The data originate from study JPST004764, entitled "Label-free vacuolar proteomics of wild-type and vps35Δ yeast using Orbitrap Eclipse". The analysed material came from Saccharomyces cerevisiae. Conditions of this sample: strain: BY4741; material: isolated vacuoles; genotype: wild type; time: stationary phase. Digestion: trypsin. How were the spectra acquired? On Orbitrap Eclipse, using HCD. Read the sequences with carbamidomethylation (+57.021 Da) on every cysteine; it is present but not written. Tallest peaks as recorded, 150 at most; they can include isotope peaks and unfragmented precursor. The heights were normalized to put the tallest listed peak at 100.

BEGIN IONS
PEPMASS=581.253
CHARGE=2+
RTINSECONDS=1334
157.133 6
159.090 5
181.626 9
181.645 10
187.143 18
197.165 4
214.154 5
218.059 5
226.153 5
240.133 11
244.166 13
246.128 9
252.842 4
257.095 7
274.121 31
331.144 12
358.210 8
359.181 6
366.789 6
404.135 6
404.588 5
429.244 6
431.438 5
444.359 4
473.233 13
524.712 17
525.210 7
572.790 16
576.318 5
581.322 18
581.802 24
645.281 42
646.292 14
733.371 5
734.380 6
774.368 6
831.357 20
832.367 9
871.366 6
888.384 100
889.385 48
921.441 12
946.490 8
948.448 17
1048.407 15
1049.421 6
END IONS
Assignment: LCGWGDDNPK
Confidence in the match: near certain
Modified residues: only the fixed ones
Calculated monoisotopic mass: 1160.4921 Da
Intensity explained: 60%
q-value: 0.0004
Protein match: Dolichyl-phosphate-mannose--protein mannosyltransferase 2 (PMT2, P31382)
Position in protein: 592-601
Observed mass: 1160.491 Da
Stretches of unproven order: G5-D6, P9-K10
Interpreted peaks: 159.09 = immonium W | 218.06 = int(CG) | 226.15 = y2-H2O | 244.17 = y2 | 246.13 = a2 | 274.12 = b2 | 331.14 = b3 | 358.21 = y3 | 404.14 = int(CGW) | 473.23 = y4 | 524.71 = y9 2+ | 525.21 = y9 2+ iso1 | 645.28 = y6 | 831.36 = y7 | 832.37 = y7 iso1 | 871.37 = y8-NH3 | 888.38 = y8 | 889.39 = y8 iso1 | 1048.41 = y9